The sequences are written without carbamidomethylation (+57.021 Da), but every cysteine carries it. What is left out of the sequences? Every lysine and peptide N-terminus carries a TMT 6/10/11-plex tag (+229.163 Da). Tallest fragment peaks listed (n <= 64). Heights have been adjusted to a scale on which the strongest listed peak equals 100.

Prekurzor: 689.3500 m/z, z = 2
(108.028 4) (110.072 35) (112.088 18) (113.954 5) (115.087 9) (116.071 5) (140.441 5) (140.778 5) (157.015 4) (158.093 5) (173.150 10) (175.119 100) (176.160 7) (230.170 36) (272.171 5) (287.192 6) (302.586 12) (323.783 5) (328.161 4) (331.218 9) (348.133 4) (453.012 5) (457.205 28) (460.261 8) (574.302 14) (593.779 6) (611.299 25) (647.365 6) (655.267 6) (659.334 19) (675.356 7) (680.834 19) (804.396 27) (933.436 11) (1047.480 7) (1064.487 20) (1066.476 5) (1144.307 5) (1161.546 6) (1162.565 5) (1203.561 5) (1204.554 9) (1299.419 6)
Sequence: TENTEENRR - high
PTMs: only the fixed ones
Elemental formula: C51[13C]4H93N18[15N]O22
Calculated monoisotopic mass: 1376.6847 Da
Precursor error: +0.5 ppm
Intensity explained: 49%
Backbone bonds with an ion: 8 of 8
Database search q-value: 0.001
Precursor neutral mass: 1376.685 Da
Peptide ends: one end was not made by the enzyme
Fragment ions: 112.088 Imm-R-NH3 | 158.093 y1-NH3 | 175.119 y1 | 230.170 intact tag | 331.218 b1 | 460.261 b2 | 574.302 b3 | 593.779 b8-NH3^2+ | 675.356 b4 | 680.834 parent-NH3^2+ | 804.396 b5 | 933.436 b6 | 1047.480 b7

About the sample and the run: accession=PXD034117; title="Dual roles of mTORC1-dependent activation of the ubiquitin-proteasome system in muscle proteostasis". The specimen is from Mus musculus. Experimental condition: material: skeletal muscle. Protein cleavage by trypsin. Instrument | Q Exactive HF.